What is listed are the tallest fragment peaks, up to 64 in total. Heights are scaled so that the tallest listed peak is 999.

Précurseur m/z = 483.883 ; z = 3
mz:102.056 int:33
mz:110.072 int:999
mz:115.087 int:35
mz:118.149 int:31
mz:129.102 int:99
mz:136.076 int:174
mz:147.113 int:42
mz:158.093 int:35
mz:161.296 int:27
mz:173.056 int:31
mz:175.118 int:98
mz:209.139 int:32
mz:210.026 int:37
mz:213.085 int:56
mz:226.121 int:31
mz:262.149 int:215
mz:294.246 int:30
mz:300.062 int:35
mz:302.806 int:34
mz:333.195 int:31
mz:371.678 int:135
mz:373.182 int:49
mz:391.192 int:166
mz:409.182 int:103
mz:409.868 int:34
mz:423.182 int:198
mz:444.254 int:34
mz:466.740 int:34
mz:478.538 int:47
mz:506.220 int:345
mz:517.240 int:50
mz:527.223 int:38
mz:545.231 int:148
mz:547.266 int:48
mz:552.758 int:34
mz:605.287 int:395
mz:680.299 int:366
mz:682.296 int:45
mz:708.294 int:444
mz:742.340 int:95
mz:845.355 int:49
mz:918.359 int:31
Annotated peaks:
- y1, 175.118
- y2, 262.149
- y3, 391.192
- y4, 506.220
- y5, 605.287
- y6, 742.340
- y6(2+), 371.678
- b5, 545.231
- b6, 708.294
- b7, 845.355
- b7(2+), 423.182
- y1-NH3, 158.093
- b5-H2O, 527.223
- a3, 373.182
- a6, 680.299
- E immonium, 102.056
- H immonium, 110.072
- Y immonium, 136.076
First choice: RDEGSYHVDESR
Chance of being right: 99%
PTMs: none | Formula: C58H88N20O24 | Calculated mass: 1448.6280 Da | Bonds covered: 7 of 11 | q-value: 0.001 | Precursor neutral mass: 1448.627 Da

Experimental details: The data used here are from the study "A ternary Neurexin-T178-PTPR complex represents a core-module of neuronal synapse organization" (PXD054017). The study's record names Mus musculus and Rattus norvegicus. Proteolytic enzyme: trypsin.